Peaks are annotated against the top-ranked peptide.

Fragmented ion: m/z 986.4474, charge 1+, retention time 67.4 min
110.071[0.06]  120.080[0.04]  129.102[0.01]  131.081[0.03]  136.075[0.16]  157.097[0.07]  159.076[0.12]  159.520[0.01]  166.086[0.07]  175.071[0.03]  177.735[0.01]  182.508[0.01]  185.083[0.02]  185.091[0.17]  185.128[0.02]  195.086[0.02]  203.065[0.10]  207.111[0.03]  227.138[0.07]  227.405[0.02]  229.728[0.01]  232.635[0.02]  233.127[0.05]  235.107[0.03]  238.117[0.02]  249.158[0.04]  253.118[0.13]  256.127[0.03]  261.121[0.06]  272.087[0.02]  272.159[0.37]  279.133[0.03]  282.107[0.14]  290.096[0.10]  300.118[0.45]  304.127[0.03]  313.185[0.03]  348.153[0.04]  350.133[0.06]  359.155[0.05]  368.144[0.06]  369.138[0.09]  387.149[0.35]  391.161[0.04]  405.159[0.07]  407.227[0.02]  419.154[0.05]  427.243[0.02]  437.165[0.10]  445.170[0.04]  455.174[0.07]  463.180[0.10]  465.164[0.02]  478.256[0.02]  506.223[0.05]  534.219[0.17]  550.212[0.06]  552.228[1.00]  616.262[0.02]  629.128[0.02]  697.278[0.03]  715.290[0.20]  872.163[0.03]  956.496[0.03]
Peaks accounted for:
120.080	F immonium
131.081	a2
136.075	Y immonium
157.097	int(PS-CO)
159.076	b2
166.086	y1
175.071	int(SD-CO)
185.091	int(PS)
185.128	int(AI)
203.065	int(SD)
233.127	int(YP-CO)
235.107	y2-H2O
253.118	y2
261.121	int(YP)
272.087	int(SDS-H2O)
272.159	b3
282.107	int(PSD-H2O)
290.096	int(SDS)
300.118	int(PSD)
348.153	int(YPS)
350.133	y3-H2O
368.144	y3
387.149	int(PSDS)
437.165	y4-H2O
455.174	y4
463.180	int(YPSD)
534.219	y5-H2O
552.228	y5
697.278	y6-H2O
715.290	y6
Candidate: SAIYPSDSF
Probability correct: 99%
PTMs: none; Molecular formula: C45H63N9O16; Error: +0.9 ppm; Bonds covered: 7 of 8; Protein: Rho guanine nucleotide exchange factor 2 (ARHGEF2, Q92974); Position in protein: 122-130; Observed mass: 985.440 Da; Order not shown by the fragments: S1-A2

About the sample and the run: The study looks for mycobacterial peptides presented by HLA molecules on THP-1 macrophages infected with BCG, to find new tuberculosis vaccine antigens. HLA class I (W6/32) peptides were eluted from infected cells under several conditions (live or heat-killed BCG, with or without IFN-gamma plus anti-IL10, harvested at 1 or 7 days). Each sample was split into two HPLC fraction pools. Recorded for this sample: organism: Homo sapiens infected with Mycobacterium bovis BCG; strain: THP-1; material: macrophage-like cells (PMA-differentiated); treatment: infection with BCG-GFP; extract: HLA class I-bound peptides (W6/32 immunoprecipitation); fraction: pooled odd HPLC fractions. Digestion enzyme: none used. The mass spectrometer used for acquisition was Orbitrap Fusion Lumos.